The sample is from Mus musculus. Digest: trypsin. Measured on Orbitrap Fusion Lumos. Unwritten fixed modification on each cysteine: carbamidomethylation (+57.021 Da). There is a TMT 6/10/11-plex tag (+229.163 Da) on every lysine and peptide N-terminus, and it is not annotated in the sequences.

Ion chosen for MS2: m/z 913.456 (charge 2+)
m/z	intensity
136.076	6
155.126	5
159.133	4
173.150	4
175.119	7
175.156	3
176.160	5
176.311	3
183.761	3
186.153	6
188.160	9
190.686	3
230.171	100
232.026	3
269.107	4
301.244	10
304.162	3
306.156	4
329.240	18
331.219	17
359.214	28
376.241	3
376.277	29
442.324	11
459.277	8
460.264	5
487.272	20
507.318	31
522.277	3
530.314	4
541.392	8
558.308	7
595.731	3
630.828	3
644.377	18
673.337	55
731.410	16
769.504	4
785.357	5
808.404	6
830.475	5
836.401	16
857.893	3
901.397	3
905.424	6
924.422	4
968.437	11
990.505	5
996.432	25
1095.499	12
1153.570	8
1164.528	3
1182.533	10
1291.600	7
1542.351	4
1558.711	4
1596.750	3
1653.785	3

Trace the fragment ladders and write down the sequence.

Converting the precursor at m/z 913.456 (2+) to neutral mass gives 1824.897 Da.

y ions: C-terminus first, starting mass water plus a proton (19.018):
y1 376.277: +357.259 = K(+229.16)
y2 507.318: +131.041 = M
y3 644.377: +137.059 = H
y4 731.410: +87.033 = S
y5 830.475: +99.065 = V
y6 990.505: +160.030 = C(+57.02)
y7 1153.570: +163.065 = Y
What is left from the last y ion to MH+: 672.33 = residues left unassigned

b ions read from the N-terminal end; the starting point is a proton (1.007):
b1 359.214: +358.207 = E with the terminal +229.16
b2 487.272: +128.058 = Q
b3 558.308: +71.036 = A
b4 673.337: +115.029 = D
b5 836.401: +163.064 = Y
b6 996.432: +160.031 = C(+57.02)
b7 1095.499: +99.067 = V
b8 1182.533: +87.034 = S
Step from the final b ion to the whole peptide (MH+ - H2O): 625.36 = residues left unassigned

The matched sequence, EQADYCVSHMK, has a theoretical mass of 1824.890 Da.

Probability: 0.99
Matched peaks:
ion	m/z
cleaved tag	230.171
b4+	673.337
y2+	507.318
y1+	376.277
b1+	359.214
b6+	996.432
b2+	487.272
y3+	644.377
a1+	331.219
y4+	731.410
b5+	836.401
b7+	1095.499
a6+	968.437
b8+	1182.533
y7+	1153.570
a2+	459.277
b3+	558.308
a5+	808.404
Imm-Y	136.076
y6+	990.505
y5+	830.475
internal HM	269.107
a3+	530.314
b8-H2O+	1164.528